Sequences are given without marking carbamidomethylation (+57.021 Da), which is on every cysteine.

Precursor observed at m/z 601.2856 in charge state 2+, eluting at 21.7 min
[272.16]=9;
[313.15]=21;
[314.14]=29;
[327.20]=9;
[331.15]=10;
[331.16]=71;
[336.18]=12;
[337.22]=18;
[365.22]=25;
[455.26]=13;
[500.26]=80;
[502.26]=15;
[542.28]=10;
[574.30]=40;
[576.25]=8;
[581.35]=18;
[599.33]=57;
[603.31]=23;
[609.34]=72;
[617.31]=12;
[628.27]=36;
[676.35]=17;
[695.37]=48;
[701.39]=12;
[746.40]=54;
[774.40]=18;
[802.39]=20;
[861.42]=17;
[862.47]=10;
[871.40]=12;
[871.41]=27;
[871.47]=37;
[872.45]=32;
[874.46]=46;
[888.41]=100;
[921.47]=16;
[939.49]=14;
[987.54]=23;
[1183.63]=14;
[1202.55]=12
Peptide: ANKPYPMSFF (99%)
Mods: none | Chemical formula: C58H80N12O14S | Monoisotopic mass: 1200.5638 Da | Explained intensity: 24% | Backbone bonds with an ion: 5 of 9 | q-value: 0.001 | Source protein: beta-galactosidase (Amuc_0824, B2UQC2) | Position in protein: 1087-1096 | Species: Akkermansia muciniphila
Ion assignments:
mz,ion
888.41,y7
574.30,b5
628.27,y5
871.41,b8-H2O
313.15,y2
802.39,b7
336.18,b6++
576.25,internal PYPMS

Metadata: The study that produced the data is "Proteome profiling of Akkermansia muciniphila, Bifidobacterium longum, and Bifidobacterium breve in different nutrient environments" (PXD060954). The sample originates from Akkermansia muciniphila ATCC BAA-835. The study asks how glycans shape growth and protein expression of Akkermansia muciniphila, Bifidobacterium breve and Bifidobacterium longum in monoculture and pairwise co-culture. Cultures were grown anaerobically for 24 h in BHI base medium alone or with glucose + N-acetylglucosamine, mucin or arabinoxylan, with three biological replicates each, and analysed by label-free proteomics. Experimental condition: strain: ATCC BAA-835; treatment: monoculture; medium: BHI base medium; material: cell pellet; time: 24 h. enzyme=trypsin. Acquired on timsTOF Pro.